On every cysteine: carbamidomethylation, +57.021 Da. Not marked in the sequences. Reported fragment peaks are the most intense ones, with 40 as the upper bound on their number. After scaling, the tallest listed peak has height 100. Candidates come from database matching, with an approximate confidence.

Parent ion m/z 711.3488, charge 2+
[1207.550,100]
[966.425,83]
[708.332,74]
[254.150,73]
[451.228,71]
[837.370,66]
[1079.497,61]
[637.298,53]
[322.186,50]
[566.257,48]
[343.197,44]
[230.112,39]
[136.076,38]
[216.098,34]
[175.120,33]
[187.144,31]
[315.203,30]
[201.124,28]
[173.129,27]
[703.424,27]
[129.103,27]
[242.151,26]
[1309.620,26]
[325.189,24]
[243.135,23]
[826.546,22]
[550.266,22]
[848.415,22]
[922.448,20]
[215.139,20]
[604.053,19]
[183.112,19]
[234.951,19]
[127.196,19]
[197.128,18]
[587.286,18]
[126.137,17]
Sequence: LTGALEEAAN(+0.98)EFR
Match confidence: near certain
Calculated monoisotopic mass: 1420.6834 Da | Precursor mass error: -0.3 ppm | Cleavages seen: 10 of 12 | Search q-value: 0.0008 | Protein's organism: Escherichia coli | Observed mass: 1420.683 Da | Stretches of unproven order: L1-T2, G3-A4
Interpreted peaks: 175.120 y1, 187.144 a2, 197.128 b2-H2O, 215.139 b2, 230.112 int. TGA, 242.151 int. GAL, 243.135 int. LE, 254.150 b3-H2O, 315.203 a4, 322.186 y2, 325.189 b4-H2O, 343.197 b4, 451.228 y3, 566.257 y4, 637.298 y5, 708.332 y6, 837.370 y7, 966.425 y8, 1079.497 y9, 1207.550 y11

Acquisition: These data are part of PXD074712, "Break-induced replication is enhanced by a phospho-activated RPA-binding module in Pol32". Species listed for the study: Escherichia coli and Saccharomyces cerevisiae. Cleavage enzyme: trypsin. Acquired on Orbitrap Exploris 480 with HCD.